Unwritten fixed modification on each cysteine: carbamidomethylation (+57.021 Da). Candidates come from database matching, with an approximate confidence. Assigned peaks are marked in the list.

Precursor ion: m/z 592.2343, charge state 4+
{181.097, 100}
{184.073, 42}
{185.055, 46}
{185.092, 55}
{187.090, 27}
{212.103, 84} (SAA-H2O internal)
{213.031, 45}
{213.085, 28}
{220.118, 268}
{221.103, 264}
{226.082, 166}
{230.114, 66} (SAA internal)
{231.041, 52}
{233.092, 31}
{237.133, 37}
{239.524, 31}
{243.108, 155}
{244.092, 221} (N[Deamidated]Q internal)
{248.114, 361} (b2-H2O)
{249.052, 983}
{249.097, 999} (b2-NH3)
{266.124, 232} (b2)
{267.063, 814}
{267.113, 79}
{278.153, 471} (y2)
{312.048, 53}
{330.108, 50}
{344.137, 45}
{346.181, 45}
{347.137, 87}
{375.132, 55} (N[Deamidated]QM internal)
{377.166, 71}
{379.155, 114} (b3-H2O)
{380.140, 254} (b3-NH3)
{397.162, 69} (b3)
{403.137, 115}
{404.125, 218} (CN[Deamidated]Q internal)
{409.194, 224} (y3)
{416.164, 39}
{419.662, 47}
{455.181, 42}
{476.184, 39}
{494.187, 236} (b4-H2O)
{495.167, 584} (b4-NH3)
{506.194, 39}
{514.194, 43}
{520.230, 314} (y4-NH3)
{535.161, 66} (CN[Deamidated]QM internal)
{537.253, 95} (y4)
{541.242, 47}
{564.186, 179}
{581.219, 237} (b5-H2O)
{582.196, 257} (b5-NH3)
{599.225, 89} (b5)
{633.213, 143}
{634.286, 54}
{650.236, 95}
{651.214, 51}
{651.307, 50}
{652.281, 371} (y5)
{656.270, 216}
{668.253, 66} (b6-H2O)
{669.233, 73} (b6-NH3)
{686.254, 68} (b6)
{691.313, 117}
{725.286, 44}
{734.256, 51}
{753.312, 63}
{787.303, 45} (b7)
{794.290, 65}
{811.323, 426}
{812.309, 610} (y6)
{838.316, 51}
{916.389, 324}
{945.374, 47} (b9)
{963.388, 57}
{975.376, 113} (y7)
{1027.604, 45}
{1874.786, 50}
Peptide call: QHMDSSTSAASSSNYCN[Deamidated]QMMK (prob. 98%)
Modified residues: deamidation on N17
Calculated mass: 2364.9079 Da
Precursor error: +0.1 ppm
Matched intensity: 52%
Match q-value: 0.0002
Protein match: Ribonuclease pancreatic (RNASE1, P61823)

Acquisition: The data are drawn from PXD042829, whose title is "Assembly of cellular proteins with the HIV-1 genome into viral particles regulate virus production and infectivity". The biological material was derived from Homo sapiens. Sample details: strain: SupT1; material: virion RNA interactome capture eluate (oligo(dT) capture of purified viral particles). The proteins underwent trypsin digestion. Source instrument: Q Exactive. Fragment peaks have been charge-reduced to 1+ wherever their charge could be determined.